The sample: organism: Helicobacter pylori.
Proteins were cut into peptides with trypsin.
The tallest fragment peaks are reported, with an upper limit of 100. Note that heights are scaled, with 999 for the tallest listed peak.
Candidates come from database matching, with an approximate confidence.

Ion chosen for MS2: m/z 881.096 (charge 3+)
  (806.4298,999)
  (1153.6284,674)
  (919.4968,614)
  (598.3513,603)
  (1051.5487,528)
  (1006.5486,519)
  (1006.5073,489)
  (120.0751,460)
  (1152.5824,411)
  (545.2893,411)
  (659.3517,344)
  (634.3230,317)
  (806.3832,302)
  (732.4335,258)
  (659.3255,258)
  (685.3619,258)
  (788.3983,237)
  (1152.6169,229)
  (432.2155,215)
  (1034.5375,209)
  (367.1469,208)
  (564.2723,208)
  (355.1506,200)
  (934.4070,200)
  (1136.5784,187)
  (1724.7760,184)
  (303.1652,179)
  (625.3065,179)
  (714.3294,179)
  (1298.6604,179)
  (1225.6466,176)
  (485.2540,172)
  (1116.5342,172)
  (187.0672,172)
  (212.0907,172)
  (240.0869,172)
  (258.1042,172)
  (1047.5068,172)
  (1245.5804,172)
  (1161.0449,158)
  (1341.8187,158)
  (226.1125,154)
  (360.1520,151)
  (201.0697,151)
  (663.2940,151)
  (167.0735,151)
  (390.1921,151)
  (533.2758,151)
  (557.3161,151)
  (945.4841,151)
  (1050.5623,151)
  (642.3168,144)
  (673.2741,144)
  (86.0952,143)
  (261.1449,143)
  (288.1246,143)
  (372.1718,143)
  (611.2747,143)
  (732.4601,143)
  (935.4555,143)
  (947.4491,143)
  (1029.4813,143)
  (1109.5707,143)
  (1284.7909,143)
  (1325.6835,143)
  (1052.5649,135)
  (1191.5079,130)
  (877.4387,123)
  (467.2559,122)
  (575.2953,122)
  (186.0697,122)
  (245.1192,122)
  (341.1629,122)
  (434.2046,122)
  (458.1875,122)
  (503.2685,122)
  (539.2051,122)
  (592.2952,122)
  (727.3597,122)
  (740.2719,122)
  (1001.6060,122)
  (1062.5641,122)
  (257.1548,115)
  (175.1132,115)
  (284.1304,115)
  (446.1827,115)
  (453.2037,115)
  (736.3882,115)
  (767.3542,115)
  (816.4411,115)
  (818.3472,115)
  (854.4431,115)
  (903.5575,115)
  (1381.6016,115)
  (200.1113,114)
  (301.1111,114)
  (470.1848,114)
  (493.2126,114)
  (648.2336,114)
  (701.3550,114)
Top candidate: KN(+0.98)GALISMENGEATAFSLFNIQER
How sure: 85%
Elemental formula: C114H181N31O39S
Calculated mass: 2640.2854 Da
Matched intensity: 25%
Bonds covered: 11 of 23
From protein: Large ribosomal subunit assembly factor BipA (bipA, O25225)
Location: 481-504
Protein's organism: Helicobacter pylori
Residues whose order the peaks leave open: K1-I6, S7-M8, N10-G11, T14-F16, N20-I21, Q22-R24
Interpreted peaks:
  86.10 imm(L/I)
  432.22 y3
  467.26 b5-H2O
  598.35 b6
  642.32 y5-NH3
  659.35 y5
  788.40 y6-H2O
  806.43 y6
  816.44 b8
  919.50 y7
  945.48 b9
  1006.55 y8
  1116.53 b11
  1136.58 y9-NH3
  1161.04 b22-NH3 2+
  1245.58 b12
  1325.68 y11